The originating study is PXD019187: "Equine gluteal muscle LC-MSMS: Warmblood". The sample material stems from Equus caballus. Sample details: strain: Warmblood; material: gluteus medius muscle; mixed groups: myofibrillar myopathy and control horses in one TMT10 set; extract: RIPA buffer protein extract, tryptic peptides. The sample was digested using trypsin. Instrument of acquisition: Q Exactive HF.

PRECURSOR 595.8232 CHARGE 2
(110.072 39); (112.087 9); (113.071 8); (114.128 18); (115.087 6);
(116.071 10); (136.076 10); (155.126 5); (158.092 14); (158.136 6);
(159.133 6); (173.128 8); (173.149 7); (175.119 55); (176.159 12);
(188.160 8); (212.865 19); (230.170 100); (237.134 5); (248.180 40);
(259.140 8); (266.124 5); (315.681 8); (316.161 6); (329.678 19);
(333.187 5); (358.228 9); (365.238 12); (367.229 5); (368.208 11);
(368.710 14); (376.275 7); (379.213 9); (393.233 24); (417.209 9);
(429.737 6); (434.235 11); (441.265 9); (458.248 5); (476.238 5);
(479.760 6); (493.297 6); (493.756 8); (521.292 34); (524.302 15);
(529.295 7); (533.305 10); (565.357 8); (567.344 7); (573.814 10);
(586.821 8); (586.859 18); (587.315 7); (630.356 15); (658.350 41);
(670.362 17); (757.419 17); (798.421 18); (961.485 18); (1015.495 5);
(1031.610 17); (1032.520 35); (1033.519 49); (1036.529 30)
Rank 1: [+229.1629]-YQHVTGTR (confidence 99%)
PTMs: a TMT 6/10/11-plex tag on the N-terminus
Elemental formula: C49[13C]4H84N15[15N]O15
Calculated monoisotopic mass: 1189.6407 Da
Bonds covered: 7 of 7
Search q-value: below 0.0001
From protein: Mitochondrial intermediate peptidase (MIPEP, A0A9L0TCU3)
Residues: 510-517
Species: Equus caballus
Neutral mass: 1189.632 Da
Stretches of unproven order: none
Explained peaks: 110.072 -> Imm-H; 112.087 -> Imm-R-NH3; 136.076 -> Imm-Y; 158.092 -> y_1-NH3; 175.119 -> y_1; 230.170 -> tag ion; 259.140 -> y_2-NH3; 316.161 -> y_3-NH3; 333.187 -> y_3; 365.238 -> a_1; 379.213 -> b_4++; 393.233 -> b_1; 417.209 -> y_4-NH3; 429.737 -> b_5++; 434.235 -> y_4; 458.248 -> b_6++; 493.297 -> a_2; 521.292 -> b_2; 533.305 -> y_5; 586.821 -> precursor-H2O++; 587.315 -> precursor-NH3++; 630.356 -> a_3; 658.350 -> b_3; 670.362 -> y_6; 757.419 -> b_4; 798.421 -> y_7